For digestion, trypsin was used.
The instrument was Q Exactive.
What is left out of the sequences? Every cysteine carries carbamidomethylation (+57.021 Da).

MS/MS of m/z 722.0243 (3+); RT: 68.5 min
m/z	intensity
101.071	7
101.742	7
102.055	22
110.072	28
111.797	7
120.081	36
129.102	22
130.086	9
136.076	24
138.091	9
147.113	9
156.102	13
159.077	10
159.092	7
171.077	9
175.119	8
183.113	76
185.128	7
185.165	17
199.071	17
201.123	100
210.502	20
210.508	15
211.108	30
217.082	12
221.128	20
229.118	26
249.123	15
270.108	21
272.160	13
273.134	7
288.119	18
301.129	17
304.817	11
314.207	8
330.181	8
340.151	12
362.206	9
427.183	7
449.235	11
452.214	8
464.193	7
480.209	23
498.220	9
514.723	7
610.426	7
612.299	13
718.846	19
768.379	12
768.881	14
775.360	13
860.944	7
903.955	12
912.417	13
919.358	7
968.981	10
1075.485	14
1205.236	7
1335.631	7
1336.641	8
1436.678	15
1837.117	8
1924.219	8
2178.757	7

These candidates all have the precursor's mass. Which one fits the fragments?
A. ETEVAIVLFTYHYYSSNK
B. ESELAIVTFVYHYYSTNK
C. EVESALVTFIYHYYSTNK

C

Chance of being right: 99%
Ion assignments:
102.055  a1
110.072  imm H
120.081  imm F
129.102  y1-H2O
130.086  y1-NH3
136.076  imm Y
147.113  y1
159.077  int SA
185.128  int AL
199.071  int ES-H2O
201.123  a2
211.108  b2-H2O
217.082  int ES
221.128  int TF-CO
229.118  b2
249.123  int TF
270.108  int ESA-H2O
272.160  int SAL
273.134  int YH-CO
288.119  int ESA
301.129  int YH
314.207  int LVT
340.151  b3-H2O
362.206  y3
427.183  b4-H2O
449.235  y4
464.193  int YHY
498.220  b5-H2O
612.299  y5
718.846  y11 2+
768.379  y12 2+
768.881  y12 2+ isotope
775.360  y6
903.955  y15 2+
912.417  y7
1075.485  y8
1335.631  y10
1336.641  y10 isotope
1436.678  y11